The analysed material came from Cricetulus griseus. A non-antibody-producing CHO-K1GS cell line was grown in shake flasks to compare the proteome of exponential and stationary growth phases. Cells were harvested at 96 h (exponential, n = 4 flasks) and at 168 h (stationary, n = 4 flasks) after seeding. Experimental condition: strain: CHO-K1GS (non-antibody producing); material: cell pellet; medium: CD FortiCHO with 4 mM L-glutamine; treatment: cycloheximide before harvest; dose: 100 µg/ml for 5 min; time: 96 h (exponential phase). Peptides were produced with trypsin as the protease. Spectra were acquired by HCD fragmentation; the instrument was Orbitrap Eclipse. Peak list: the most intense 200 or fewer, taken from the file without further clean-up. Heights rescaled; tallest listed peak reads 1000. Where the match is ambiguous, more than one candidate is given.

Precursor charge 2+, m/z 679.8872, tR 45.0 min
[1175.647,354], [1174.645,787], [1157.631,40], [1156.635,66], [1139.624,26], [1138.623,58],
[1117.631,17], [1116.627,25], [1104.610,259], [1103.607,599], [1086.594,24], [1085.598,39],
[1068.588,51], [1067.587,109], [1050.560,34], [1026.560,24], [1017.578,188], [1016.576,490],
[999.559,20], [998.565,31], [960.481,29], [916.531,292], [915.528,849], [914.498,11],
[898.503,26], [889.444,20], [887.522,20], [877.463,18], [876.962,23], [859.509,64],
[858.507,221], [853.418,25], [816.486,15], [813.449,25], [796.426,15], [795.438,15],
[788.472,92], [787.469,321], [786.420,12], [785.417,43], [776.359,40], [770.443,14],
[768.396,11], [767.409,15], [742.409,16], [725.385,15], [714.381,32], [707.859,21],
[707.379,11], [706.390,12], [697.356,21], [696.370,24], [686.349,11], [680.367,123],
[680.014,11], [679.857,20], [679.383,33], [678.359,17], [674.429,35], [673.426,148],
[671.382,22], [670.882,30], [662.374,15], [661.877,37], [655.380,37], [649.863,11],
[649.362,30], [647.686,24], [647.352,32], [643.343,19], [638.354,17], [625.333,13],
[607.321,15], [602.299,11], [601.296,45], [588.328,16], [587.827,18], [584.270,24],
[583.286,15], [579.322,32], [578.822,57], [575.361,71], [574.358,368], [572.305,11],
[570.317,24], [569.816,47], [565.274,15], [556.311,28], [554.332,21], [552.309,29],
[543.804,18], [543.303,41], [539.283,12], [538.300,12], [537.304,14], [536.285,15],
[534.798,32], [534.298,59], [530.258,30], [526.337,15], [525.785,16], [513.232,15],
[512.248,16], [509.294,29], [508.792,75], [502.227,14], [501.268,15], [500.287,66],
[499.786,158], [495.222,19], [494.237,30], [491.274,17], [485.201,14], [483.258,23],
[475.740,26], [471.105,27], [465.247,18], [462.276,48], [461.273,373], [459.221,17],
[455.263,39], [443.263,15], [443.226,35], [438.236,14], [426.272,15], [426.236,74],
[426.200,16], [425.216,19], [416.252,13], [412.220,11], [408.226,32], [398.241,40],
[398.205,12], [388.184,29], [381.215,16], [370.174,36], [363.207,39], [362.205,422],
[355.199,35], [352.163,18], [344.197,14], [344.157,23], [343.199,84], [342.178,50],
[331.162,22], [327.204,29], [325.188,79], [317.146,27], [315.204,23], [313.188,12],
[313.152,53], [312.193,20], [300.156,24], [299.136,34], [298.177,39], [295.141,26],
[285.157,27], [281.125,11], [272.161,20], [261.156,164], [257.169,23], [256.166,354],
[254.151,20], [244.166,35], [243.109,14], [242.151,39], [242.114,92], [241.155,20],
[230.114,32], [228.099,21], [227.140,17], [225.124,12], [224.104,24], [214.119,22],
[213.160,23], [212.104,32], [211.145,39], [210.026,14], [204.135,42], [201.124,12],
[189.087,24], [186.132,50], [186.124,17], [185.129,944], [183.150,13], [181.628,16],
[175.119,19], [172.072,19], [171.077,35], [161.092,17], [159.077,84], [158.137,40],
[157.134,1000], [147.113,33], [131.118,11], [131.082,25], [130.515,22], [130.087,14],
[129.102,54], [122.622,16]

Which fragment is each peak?
147.113 [y1 +K] | 204.135 [y2 +G] | 261.156 [y3 +G] | 362.205 [y4 +T] | 461.273 [y5 +V] | 574.358 [y6 +I] | 673.426 [y7 +V] | 787.469 [y8 +N] | 858.507 [y9 +A] | 915.528 [y10 +G] | 1016.576 [y11 +T] | 508.792 [y11²⁺] | 1103.607 [y12 +S] | 552.309 [y12²⁺] | 1174.645 [y13 +A] | 587.827 [y13²⁺] | 185.129 [b2 +AI] | 256.166 [b3 +A] | 343.199 [b4 +S] | 501.268 [b6 +TG] | 572.305 [b7 +A] | 686.349 [b8 +N] | 785.417 [b9 +V] | 898.503 [b10 +I] | 129.102 [y1-H2O] | 130.087 [y1-NH3] | 186.124 [y2-H2O] | 344.197 [y4-H2O] | 443.263 [y5-H2O] | 770.443 [y8-NH3] | 998.565 [y11-H2O] | 499.786 [y11-H2O²⁺] | 1085.598 [y12-H2O] | 543.303 [y12-H2O²⁺] | 1156.635 [y13-H2O] | 578.822 [y13-H2O²⁺] | 325.188 [b4-H2O] | 426.236 [b5-H2O] | 483.258 [b6-H2O] | 767.409 [b9-H2O] | 768.396 [b9-NH3] | 1138.623 [b13-NH3] | 157.134 [a2] | 315.204 [a4] | 670.882 [p-H2O²⁺] | 131.082 [AS-CO internal] | 159.077 [AS internal] | 161.092 [ST-CO internal] | 171.077 [ST-H2O internal] | 189.087 [ST internal] | 201.124 [VT internal] | 212.104 [TGA-H2O internal] | 213.160 [VI internal] | 214.119 [NV internal] | 230.114 [TGA internal] | 243.109 [GAN internal] | 254.151 [IAS-H2O internal] | 272.161 [IAS internal] | 285.157 [ANV internal] | 317.146 [ASTG internal] | 327.204 [NVI internal] | 342.178 [GANV internal] | 344.157 [TGAN internal] | 398.241 [ANVI internal] | 426.272 [NVIV internal] | 158.137 [a2 13C] | 186.132 [b2 13C] | 257.169 [b3 13C] | 363.207 [y4 13C] | 462.276 [y5 13C] | 500.287 [y11-H2O²⁺ 13C] | 509.294 [y11²⁺ 13C] | 543.804 [y12-H2O²⁺ 13C] | 575.361 [y6 13C] | 579.322 [y13-H2O²⁺ 13C] | 588.328 [y13²⁺ 13C] | 671.382 [p-H2O²⁺ 13C] | 674.429 [y7 13C] | 786.420 [b9 13C] | 788.472 [y8 13C] | 859.509 [y9 13C] | 916.531 [y10 13C] | 1017.578 [y11 13C] | 1086.594 [y12-H2O 13C] | 1104.610 [y12 13C] | 1139.624 [b13-NH3 13C] | 1157.631 [y13-H2O 13C] | 1175.647 [y13 13C]

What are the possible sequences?
1. AIASTGANVIVTGGK [high, 99%]